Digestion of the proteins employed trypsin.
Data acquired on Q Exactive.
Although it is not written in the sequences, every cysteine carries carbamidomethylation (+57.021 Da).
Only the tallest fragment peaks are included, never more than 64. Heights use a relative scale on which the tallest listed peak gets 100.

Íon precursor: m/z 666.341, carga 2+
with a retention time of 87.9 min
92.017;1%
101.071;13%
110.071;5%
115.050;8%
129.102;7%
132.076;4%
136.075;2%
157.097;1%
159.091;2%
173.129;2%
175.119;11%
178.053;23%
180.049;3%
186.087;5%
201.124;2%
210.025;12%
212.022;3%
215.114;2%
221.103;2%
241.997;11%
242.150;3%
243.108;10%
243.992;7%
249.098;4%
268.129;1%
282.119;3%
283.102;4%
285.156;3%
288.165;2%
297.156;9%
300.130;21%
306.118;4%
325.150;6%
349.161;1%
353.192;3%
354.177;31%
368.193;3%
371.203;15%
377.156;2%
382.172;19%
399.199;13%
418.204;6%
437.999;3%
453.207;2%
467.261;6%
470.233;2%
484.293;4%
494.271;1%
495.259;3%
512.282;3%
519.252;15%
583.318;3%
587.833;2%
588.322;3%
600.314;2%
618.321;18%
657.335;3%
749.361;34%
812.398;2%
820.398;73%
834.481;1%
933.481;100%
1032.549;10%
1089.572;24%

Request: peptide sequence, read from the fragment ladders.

Precursor m/z 666.341 at 2+ works out to 1330.667 Da neutral mass.

In the y series, reading runs from the C-terminus and begins at water plus a proton (19.018):
y1 175.119: +156.101 = R
y3 418.204: +243.085 = a gap that fits D + Q, or E + N, or G + W (order open)
y4 519.252: +101.048 = T
y5 618.321: +99.069 = V
y6 749.361: +131.040 = M
y7 820.398: +71.037 = A
y8 933.481: +113.083 = L/I
y9 1032.549: +99.068 = V
y10 1089.572: +57.023 = G
The last y ion falls 242.10 short of MH+, which corresponds to a gap that fits N + Q (order open)

b ions: N-terminus first, starting mass one proton (1.007):
b(n) 115.050: +114.043 = perhaps N, or G + G
b(n) 243.108: +128.058 = Q
b(n) 300.130: +57.022 = G
b(n) 399.199: +99.069 = V
b(n) 512.282: +113.083 = L/I
b(n) 583.318: +71.036 = A

From these steps alone: {114.043}QGVLAMVT{243.085}R. L = Leu or Ile.

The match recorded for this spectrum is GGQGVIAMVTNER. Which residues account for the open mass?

- GG: calculated 114.043, observed 114.043
- NE: calculated 243.086, observed 243.085
Total: 1330.666 Da calculated, 1330.667 Da from the precursor.

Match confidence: 0.99
Explained peaks:
175.119: y1
418.204: y3
519.252: y4
618.321: y5
749.361: y6
820.398: y7
933.481: y8
1032.549: y9
1089.572: y10
115.050: b2
243.108: b3
300.130: b4
399.199: b5
512.282: b6
583.318: b7
600.314: y5-H2O
282.119: b4-H2O
283.102: b4-NH3
382.172: b5-NH3
494.271: b6-H2O
495.259: b6-NH3
215.114: a3
371.203: a5
657.335: precursor-H2O++
129.102: internal GV-CO
157.097: internal GV
173.129: internal VT-CO
186.087: internal GQ
201.124: internal VT
285.156: internal QGV
101.071: imm Q